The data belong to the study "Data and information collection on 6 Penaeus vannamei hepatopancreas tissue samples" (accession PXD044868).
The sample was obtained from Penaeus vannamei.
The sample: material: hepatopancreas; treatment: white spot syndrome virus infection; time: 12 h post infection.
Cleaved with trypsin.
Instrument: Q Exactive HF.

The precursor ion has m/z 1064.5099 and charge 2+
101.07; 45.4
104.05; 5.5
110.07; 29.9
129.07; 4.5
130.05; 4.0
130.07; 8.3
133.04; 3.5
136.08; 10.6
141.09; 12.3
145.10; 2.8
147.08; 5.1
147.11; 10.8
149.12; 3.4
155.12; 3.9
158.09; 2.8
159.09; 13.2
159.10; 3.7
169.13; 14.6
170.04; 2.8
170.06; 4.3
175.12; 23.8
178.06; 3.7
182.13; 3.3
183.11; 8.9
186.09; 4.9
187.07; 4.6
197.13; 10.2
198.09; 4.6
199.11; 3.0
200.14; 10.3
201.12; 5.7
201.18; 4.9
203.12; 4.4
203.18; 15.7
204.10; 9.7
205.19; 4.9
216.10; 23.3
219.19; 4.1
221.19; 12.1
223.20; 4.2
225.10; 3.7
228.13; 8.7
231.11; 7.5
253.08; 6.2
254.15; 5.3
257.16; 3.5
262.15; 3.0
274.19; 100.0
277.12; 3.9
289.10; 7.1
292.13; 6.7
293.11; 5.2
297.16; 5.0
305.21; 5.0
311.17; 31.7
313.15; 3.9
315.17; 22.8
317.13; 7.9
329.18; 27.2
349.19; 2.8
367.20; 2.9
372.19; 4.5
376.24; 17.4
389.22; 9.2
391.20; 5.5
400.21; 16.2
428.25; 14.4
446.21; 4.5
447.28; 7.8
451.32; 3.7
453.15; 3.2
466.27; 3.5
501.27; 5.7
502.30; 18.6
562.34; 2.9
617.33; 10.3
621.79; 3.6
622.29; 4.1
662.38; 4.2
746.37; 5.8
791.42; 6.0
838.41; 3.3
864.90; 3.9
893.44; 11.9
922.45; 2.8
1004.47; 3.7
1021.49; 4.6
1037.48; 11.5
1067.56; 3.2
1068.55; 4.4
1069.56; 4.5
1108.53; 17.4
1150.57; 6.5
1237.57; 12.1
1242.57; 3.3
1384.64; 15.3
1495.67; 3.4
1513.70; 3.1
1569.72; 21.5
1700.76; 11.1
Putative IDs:
  ISQVMGQFESQFEDLDVR, near certain, 99%
Mods: none | Error: +5.2 ppm | Backbone bonds with an ion: 15 of 17 | Taxon: Penaeus vannamei | Stretches of unproven order: I1-S2, G6-Q7
Ions assigned: 175.12 -> y_1, 274.19 -> y_2, 389.22 -> y_3, 502.30 -> y_4, 617.33 -> y_5, 746.37 -> y_6, 893.44 -> y_7, 1021.49 -> y_8, 1108.53 -> y_9, 1237.57 -> y_10, 1384.64 -> y_11, 1569.72 -> y_13, 1700.76 -> y_14, 201.12 -> b_2, 329.18 -> b_3, 428.25 -> b_4, 158.09 -> y_1-NH3, 257.16 -> y_2-NH3, 372.19 -> y_3-NH3, 1004.47 -> y_8-NH3, 1495.67 -> y_12-NH3, 183.11 -> b_2-H2O, 311.17 -> b_3-H2O, 186.09 -> internal-GQ, 198.09 -> internal-SQ-H2O, 200.14 -> internal-QV-CO, 203.12 -> internal-VM-CO, 216.10 -> internal-SQ, 228.13 -> internal-QV, 231.11 -> internal-VM, 277.12 -> internal-FE, 297.16 -> internal-SQV-H2O, 315.17 -> internal-SQV, 317.13 -> internal-MGQ, 446.21 -> internal-SQVM, 101.07 -> Q immonium, 104.05 -> M immonium